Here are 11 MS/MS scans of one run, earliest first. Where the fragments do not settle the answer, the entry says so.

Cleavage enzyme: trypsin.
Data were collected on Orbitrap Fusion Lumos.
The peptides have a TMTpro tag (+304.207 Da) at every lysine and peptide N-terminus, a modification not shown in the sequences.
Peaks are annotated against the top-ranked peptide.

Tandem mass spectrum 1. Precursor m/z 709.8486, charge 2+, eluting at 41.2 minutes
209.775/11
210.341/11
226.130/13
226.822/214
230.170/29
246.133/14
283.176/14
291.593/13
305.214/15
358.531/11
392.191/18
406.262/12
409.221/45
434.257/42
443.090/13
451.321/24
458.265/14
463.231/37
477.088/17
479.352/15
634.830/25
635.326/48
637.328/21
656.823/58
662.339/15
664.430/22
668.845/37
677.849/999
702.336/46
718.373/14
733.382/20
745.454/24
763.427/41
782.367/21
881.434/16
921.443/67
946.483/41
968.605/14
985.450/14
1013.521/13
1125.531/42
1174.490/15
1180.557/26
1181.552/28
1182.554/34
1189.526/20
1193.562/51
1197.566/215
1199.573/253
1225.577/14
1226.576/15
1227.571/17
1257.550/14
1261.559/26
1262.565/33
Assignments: {"parent-CH4SO++": 677.849, "y9-CH4SO": 921.443, "b4": 635.326, "y3": 409.221, "b1": 434.257, "b7-CH4SO": 946.483, "b5": 782.367, "y5": 637.328, "y3-NH3": 392.191, "b9-H2O iso1": 1227.571, "b6": 881.434, "b9-H2O": 1226.576, "intact tag": 305.214, "y9": 985.450, "b5-CH4SO": 718.373, "a1": 406.262}
Suggested sequence: EGSGM(ox)VEFSR (90%)

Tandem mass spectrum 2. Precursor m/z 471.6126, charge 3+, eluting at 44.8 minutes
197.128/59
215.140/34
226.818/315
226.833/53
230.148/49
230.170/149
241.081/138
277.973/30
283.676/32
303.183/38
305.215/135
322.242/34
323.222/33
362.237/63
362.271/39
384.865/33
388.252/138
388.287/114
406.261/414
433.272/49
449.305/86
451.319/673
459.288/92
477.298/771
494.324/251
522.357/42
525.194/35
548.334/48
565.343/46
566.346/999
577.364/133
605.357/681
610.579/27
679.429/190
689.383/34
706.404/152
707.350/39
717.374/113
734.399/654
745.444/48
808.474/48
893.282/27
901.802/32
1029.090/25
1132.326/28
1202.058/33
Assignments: {"y2": 566.346, "b2": 477.298, "b3": 605.357, "y1": 451.319, "b4": 734.399, "b1": 406.261, "y3": 679.429, "a4": 706.404, "intact tag": 305.215, "a3": 577.364, "b4-NH3": 717.374, "b2-H2O": 459.288, "a2": 449.305, "y2-H2O": 548.334, "y4": 808.474, "y2++": 283.676}
Suggested sequence: TAQELDK (99%)

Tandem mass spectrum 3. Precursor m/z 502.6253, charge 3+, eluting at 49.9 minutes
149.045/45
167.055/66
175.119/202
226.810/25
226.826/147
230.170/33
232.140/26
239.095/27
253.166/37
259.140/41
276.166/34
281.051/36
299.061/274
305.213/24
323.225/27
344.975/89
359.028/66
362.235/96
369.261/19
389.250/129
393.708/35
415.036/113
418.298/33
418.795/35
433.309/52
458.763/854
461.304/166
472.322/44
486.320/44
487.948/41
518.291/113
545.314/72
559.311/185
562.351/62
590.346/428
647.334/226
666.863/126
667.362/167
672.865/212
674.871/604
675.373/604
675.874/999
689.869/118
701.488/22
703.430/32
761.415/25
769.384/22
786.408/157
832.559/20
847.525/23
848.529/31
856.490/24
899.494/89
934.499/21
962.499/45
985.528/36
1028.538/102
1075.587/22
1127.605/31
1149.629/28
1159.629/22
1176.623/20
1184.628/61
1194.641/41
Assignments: {"y7++": 458.763, "b3": 590.346, "y5": 647.334, "y1": 175.119, "b7++": 559.311, "b2": 461.304, "y6-NH3": 786.408, "y3": 389.250, "y4": 518.291, "y8-NH3": 1028.538, "b1": 362.235, "y7-NH3": 899.494, "a3": 562.351, "a2": 433.309, "y2-NH3": 259.140, "y6-NH3++": 393.708, "y2": 276.166, "b4": 703.430, "y9-NH3": 1127.605, "intact tag": 305.213}
Suggested sequence: GVEIREELTR (99%)

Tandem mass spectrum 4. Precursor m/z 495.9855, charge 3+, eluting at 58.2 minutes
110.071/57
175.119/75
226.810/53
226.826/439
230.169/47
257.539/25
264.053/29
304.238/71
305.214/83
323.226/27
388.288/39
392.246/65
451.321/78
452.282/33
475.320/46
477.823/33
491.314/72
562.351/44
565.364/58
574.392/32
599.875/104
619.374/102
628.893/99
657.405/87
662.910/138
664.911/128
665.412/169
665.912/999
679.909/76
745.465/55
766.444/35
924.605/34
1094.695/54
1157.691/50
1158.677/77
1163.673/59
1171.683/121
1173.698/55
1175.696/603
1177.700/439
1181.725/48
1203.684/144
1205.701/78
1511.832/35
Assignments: {"b6++": 599.875, "b4": 619.374, "intact tag": 305.214, "y1": 175.119, "b2": 491.314, "b1": 392.246, "y7": 1094.695, "b6-NH3": 1181.725, "b3": 562.351, "b5": 766.444}
Suggested sequence: SVAGFKIR (90%)

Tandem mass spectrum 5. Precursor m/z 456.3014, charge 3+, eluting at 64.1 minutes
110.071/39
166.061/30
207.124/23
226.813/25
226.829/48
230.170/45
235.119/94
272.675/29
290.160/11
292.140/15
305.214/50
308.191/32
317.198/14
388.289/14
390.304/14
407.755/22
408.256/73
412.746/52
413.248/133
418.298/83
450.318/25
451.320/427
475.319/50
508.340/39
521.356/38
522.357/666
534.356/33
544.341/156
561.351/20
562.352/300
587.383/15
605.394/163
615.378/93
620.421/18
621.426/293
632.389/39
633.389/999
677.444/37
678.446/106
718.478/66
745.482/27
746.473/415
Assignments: {"b4": 633.389, "y2": 522.357, "y1": 451.320, "b5": 746.473, "b3": 562.352, "y3": 621.426, "a4": 605.394, "b3-H2O": 544.341, "b4-H2O": 615.378, "b1": 418.298, "a5": 718.478, "intact tag": 305.214, "b2": 475.319, "a3": 534.356, "a1": 390.304}
Suggested sequence: LGSAIVAK (99%)

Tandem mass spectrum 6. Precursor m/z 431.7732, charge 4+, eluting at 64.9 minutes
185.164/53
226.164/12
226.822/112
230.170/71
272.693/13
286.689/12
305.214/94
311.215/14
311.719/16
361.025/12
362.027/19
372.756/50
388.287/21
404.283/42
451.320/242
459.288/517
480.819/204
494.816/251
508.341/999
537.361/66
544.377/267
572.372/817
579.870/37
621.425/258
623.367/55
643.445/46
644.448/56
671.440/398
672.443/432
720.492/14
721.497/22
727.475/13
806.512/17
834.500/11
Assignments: {"b6++": 494.816, "y1": 451.320, "intact tag": 305.214, "y3": 623.367, "b4++": 372.756, "b1": 404.283, "b8++": 579.870, "b4-NH3": 727.475, "y1++": 226.164}
Suggested sequence: VIARPFIGDK (90%)

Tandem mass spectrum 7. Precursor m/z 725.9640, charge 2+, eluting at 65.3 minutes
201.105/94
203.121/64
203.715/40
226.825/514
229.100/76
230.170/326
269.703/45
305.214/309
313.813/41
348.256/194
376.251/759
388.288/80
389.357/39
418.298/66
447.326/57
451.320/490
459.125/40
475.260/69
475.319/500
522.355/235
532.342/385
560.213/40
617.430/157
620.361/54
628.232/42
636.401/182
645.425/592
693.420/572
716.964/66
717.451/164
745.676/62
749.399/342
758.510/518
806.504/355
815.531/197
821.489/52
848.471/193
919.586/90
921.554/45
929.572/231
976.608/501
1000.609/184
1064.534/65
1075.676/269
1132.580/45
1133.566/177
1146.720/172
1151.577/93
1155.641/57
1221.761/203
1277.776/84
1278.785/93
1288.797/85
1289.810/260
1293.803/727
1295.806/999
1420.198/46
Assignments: {"b1": 376.251, "b4": 645.425, "y4": 693.420, "b5": 758.510, "y7": 976.608, "b2": 475.319, "y1": 451.320, "b3": 532.342, "y5": 806.504, "intact tag": 305.214, "y8": 1075.676, "y2": 522.355, "b7": 929.572, "b6": 815.531, "a1": 348.256, "b8": 1000.609, "y3": 636.401, "parent-NH3++": 717.451, "a4": 617.430, "y6": 919.586, "parent-H2O++": 716.964, "a2": 447.326}
Suggested sequence: AVGLLGNAK (99%)

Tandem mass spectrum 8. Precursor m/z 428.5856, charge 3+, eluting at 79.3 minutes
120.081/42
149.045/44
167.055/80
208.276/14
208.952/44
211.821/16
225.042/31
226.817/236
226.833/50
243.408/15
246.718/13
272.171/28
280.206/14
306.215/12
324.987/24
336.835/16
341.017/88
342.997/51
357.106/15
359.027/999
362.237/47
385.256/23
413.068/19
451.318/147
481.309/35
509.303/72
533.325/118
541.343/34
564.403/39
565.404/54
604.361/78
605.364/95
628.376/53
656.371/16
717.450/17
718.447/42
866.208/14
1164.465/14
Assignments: {"b2": 509.303, "y6": 628.376, "b1": 362.237, "Imm-F": 120.081, "a2": 481.309, "y5": 541.343, "y2": 272.171, "y3": 385.256, "b3": 656.371}
Suggested sequence: GFFSGVIPR (55%) or GFFSGVLPR (35%)

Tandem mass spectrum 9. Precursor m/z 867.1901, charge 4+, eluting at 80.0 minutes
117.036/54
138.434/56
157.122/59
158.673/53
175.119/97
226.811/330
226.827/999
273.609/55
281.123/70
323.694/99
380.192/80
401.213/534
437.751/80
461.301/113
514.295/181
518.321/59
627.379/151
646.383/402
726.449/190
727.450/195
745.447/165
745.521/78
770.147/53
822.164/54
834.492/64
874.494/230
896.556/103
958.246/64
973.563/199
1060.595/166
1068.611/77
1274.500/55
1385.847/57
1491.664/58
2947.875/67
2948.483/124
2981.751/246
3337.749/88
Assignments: {"y3": 401.213, "b4": 646.383, "b6": 874.494, "b7": 973.563, "b5-H2O": 727.450, "y6": 726.449, "y4": 514.295, "b8": 1060.595, "b5": 745.447, "y5": 627.379, "b2": 461.301, "y8": 896.556, "y1": 175.119, "b3": 518.321}
Suggested sequence: GVGQVEVSPNSVQGYDYEADGNGIVLLPER (90%)

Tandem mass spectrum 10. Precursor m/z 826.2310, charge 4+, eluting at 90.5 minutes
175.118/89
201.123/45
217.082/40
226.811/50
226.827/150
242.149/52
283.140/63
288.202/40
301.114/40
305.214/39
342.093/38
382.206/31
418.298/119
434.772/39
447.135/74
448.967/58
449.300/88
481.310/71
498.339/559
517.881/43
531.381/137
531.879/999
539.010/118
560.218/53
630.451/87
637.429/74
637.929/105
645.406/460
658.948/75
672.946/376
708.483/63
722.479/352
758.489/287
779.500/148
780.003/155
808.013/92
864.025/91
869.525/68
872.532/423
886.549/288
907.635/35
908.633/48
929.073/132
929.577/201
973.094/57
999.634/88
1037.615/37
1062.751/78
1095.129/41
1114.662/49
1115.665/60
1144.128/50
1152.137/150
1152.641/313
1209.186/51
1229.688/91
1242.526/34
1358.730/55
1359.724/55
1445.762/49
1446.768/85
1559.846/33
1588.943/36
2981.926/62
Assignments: {"b4++": 531.879, "y4": 498.339, "y5": 645.406, "b11++": 872.532, "b7++": 672.946, "b8++": 722.479, "b16++ iso1": 1152.641, "y7": 886.549, "y6": 758.489, "b12++ iso1": 929.577, "b9++ iso1": 780.003, "b16++": 1152.137, "b9++": 779.500, "b2": 531.381, "b12++": 929.073, "b1": 418.298, "b6++ iso1": 637.929, "b10++": 808.013, "b11-NH3++": 864.025, "y10": 1229.688, "y1": 175.118, "y8": 999.634, "b3": 630.451, "y12 iso1": 1446.768, "b4": 1062.751, "internal SEDD": 447.135, "b6++": 637.429, "y4-NH3": 481.310, "y7-NH3": 869.525, "internal PNA": 283.140, "y9 iso1": 1115.665, "y11 iso1": 1359.724, "y11": 1358.730, "internal IQ": 242.149, "y9": 1114.662, "y12": 1445.762, "internal LS": 201.123, "y2": 288.202, "internal NGE": 301.114, "internal SE": 217.082, "intact tag": 305.214, "internal PNAV": 382.206}
Suggested sequence: LIVKPNAVNGELSEDDIQLFPLLR (99%)

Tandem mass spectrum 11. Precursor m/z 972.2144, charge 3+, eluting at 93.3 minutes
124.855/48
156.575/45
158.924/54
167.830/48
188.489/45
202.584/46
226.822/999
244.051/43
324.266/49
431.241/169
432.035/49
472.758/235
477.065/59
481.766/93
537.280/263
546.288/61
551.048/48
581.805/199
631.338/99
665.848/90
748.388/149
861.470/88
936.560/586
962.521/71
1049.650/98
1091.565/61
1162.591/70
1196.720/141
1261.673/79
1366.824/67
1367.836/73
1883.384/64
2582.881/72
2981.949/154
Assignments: {"y9": 936.560, "b6": 748.388, "y11": 1196.720, "y10": 1049.650, "b7": 861.470, "b11": 1261.673, "y13 iso1": 1367.836, "b8": 962.521, "b10": 1162.591, "y13": 1366.824, "b9": 1091.565, "b3-NH3": 546.288}
Suggested sequence: SNGGGALTEAVSLSGLFIPAGPIVQVR (90%)